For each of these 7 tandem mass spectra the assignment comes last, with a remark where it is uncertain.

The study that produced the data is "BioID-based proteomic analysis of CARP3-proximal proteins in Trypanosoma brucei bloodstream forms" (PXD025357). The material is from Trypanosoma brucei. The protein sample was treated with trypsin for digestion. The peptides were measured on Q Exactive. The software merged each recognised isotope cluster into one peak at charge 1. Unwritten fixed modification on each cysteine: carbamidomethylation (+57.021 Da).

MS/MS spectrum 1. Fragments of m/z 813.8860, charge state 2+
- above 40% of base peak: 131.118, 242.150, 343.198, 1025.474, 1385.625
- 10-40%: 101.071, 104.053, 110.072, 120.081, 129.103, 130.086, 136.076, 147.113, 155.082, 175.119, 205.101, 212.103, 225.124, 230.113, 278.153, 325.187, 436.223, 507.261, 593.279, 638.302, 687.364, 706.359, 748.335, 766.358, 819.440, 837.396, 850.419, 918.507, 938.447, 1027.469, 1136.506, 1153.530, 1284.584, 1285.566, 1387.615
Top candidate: IQTMQSTAQMASAMK
Match probability: 0.99
Bond coverage: 12 of 14
Marked peaks: y1 at 147.113; y2 at 278.153; y4 at 436.223; y5 at 507.261; y6 at 638.302; y7 at 766.358; y8 at 837.396; y9 at 938.447; y10 at 1025.474; y11 at 1153.530; y12 at 1284.584; y13 at 1385.625; b2 at 242.150; b3 at 343.198; y1-H2O at 129.103; y1-NH3 at 130.086; y11-NH3 at 1136.506; b2-NH3 at 225.124; b3-H2O at 325.187; int. QT-H2O at 212.103; int. QT at 230.113; imm Q at 101.071; imm M at 104.053

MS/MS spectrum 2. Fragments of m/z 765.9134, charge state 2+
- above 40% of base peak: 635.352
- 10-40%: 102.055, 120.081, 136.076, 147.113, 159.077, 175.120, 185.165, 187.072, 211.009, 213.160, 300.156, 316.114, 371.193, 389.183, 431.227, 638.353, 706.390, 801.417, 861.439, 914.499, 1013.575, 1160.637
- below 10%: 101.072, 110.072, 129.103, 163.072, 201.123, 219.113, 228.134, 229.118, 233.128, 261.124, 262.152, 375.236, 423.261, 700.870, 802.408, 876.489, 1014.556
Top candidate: ADIAFVLYSQYLK
Match probability: 0.99
Bond coverage: 9 of 12
Marked peaks: y1 at 147.113; y3 at 423.261; y5 at 638.353; y6 at 801.417; y7 at 914.499; y8 at 1013.575; y9 at 1160.637; b2 at 187.072; b3 at 300.156; b4 at 371.193; y1-H2O at 129.103; a2 at 159.077; imm Q at 101.072; imm F at 120.081; imm Y at 136.076

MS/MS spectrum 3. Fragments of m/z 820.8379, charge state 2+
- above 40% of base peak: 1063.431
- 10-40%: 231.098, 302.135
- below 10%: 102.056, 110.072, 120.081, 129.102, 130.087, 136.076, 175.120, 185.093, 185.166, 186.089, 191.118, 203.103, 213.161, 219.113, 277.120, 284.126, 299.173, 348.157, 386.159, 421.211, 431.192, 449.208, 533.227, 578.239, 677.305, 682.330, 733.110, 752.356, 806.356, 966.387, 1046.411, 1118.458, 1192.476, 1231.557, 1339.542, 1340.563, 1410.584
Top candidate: TEAFEPCEVCNER
Match probability: 0.99
Bond coverage: 8 of 12
Marked peaks: y1 at 175.120; y5 at 677.305; y6 at 806.356; y7 at 966.387; y9 at 1192.476; y10 at 1339.542; y11 at 1410.584; b2 at 231.098; b3 at 302.135; b4 at 449.208; b9 at 1063.431; y8-NH3 at 1046.411; b3-H2O at 284.126; b4-H2O at 431.192; a2 at 203.103; a4 at 421.211; int. AF-CO at 191.118; int. AF at 219.113; int. FE at 277.120; int. EAF at 348.157; imm E at 102.056; imm F at 120.081

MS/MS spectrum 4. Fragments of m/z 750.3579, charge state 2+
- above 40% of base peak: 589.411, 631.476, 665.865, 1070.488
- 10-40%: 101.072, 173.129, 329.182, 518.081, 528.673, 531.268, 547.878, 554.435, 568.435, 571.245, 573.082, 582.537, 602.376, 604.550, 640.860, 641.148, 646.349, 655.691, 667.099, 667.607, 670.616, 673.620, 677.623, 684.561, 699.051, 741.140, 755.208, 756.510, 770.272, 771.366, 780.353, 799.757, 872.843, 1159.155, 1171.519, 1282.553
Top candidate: TVQTPSDHETSAAR
Match probability: 0.60
Also possible: none of these, 0.40
Marked peaks: y7 at 771.366; y10 at 1070.488; y11 at 1171.519; b3 at 329.182; y12-NH3 at 1282.553; a2 at 173.129; imm Q at 101.072

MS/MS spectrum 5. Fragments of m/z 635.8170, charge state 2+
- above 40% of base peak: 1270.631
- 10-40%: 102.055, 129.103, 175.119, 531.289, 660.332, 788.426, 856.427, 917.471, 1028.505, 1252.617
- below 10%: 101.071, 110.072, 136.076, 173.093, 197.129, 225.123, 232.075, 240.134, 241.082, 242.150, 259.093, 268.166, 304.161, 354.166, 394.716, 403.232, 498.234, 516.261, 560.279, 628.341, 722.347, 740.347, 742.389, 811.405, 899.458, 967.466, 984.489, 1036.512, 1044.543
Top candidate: (-17.03)-QLEEKEQVER
Match probability: 0.99
Bond coverage: 8 of 9
Marked peaks: y1 at 175.119; y2 at 304.161; y3 at 403.232; y4 at 531.289; y5 at 660.332; y6 at 788.426; y6²⁺ at 394.716; y7 at 917.471; b2 at 225.123; b3 at 354.166; b6 at 740.347; b8 at 967.466; y7-H2O at 899.458; y8-H2O at 1028.505; a2 at 197.129; precursor at 1270.631; imm Q at 101.071; imm E at 102.055

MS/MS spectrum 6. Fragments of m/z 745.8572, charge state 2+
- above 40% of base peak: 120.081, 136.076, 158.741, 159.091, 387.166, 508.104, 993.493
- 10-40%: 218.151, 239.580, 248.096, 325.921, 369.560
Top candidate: (-17.03)-QFQYGVFYAWAK
Match probability: 0.60
Also possible: none of these, 0.40
Marked peaks: y2 at 218.151; b3 at 387.166; imm F at 120.081; imm Y at 136.076; imm W at 159.091

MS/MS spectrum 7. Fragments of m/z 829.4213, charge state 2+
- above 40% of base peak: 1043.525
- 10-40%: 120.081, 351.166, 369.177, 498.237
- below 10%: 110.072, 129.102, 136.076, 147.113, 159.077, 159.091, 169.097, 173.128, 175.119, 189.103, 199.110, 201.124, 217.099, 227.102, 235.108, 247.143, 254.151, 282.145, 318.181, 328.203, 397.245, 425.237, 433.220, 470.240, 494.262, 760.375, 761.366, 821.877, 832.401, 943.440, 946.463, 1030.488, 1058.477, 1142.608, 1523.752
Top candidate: (-17.03)-QGISFVPGYTEALHR
Match probability: 0.90
Bond coverage: 5 of 14
Marked peaks: y1 at 175.119; y9 at 1043.525; y10 at 1142.608; b3 at 282.145; b4 at 369.177; b4-H2O at 351.166; b5-H2O at 498.237; a3 at 254.151; int. IS-CO at 173.128; int. IS at 201.124; int. SF-H2O at 217.099; int. SF at 235.108; int. FV at 247.143; imm H at 110.072; imm F at 120.081; imm Y at 136.076